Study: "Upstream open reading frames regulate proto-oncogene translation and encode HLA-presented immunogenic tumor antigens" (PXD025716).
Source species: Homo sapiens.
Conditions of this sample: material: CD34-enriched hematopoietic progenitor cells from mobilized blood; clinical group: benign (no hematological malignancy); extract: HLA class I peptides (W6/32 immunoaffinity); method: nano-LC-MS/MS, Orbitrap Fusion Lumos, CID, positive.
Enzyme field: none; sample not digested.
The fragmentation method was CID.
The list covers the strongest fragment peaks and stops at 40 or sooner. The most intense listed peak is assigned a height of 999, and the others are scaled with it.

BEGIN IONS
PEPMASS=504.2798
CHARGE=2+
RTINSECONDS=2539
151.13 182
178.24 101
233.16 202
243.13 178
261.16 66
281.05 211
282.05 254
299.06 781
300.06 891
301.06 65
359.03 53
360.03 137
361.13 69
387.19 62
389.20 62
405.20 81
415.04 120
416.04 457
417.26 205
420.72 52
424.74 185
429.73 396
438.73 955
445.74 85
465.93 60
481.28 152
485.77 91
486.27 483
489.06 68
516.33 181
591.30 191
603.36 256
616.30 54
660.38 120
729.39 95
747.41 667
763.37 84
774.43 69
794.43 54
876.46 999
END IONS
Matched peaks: a2 at 233.16; y2-H2O at 243.13; b2 at 261.16; internal-SGSE at 361.13; y4-H2O at 387.19; y4 at 405.20; b3 at 417.26; b8-H2O 2+ at 429.73; b8 2+ at 438.73; b4 at 516.33; y6 at 591.30; b5 at 603.36; b6 at 660.38; b8 at 876.46
Peptide: FIRVSGSEL
Certainty: 0.99
Competing matches: none
Theoretical neutral mass: 1006.5447 Da
Share of listed intensity explained: 42%
Backbone bonds with an ion: 6 of 8
Protein's organism: Homo sapiens
Precursor neutral mass: 1006.545 Da
Stretches of unproven order: F1-I2, S7-E8